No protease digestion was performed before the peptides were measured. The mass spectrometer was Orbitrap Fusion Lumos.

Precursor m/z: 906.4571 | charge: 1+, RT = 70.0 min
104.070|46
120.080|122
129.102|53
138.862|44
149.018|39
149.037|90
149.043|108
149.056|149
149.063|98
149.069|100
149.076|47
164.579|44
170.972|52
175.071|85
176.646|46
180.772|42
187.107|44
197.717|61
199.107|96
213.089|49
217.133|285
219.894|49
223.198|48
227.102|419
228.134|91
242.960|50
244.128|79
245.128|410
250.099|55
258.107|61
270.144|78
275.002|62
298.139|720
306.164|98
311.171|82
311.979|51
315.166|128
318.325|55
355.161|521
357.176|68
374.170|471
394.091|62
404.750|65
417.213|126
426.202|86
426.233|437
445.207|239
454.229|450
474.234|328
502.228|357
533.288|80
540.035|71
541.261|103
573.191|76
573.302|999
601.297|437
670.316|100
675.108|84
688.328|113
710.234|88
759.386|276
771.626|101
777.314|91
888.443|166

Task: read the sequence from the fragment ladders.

At charge 1+, a precursor m/z of 906.4571 gives a neutral mass of 905.450 Da.

y series read C-terminus first; origin at water plus a proton (19.018):
y ion 306.164: +287.146 = maybe M + R, or T + W; order not shown
y ion 533.288: +227.124 = maybe A + R, or L/I + N, or Q + V; order not shown
y ion 759.386: +226.098 = maybe E + P; order not shown
Subtracting the last y ion from MH+: 147.07 = F

b ladder as read from the N-terminus, with a proton (1.007) as the base:
b2 245.128: +244.121 = maybe F + P, or L/I + M; order not shown
b3 374.170: +129.042 = E
b4 445.207: +71.037 = A
b5 502.228: +57.021 = G
b6 601.297: +99.069 = V
b7 688.328: +87.031 = S
Remaining mass between the last b ion and MH+ - H2O: 200.12 = maybe L/I + S, or T + V; order not shown

Across the two ladders, b 245.128 to the complement of y 759.386: 97.05 = P

Sequence with mass gaps: FPEAGVS<gap 200.12>.

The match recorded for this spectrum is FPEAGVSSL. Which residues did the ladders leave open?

200.12: SL, 200.116 by calculation
The peptide's calculated mass is 905.449 Da.

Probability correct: 99%
Matched peaks:
* 120.080 = immonium F
* 217.133 = a2
* 228.134 = int. AGV
* 244.128 = int. GVS
* 245.128 = b2
* 258.107 = int. EAG
* 298.139 = int. PEA
* 306.164 = y3
* 315.166 = int. AGVS
* 355.161 = int. PEAG
* 357.176 = int. EAGV
* 374.170 = b3
* 417.213 = a4
* 445.207 = b4
* 454.229 = int. PEAGV
* 474.234 = a5
* 502.228 = b5
* 533.288 = y6
* 541.261 = int. PEAGVS
* 573.302 = a6
* 601.297 = b6
* 670.316 = b7-H2O
* 688.328 = b7
* 759.386 = y8
* 888.443 = precursor-H2O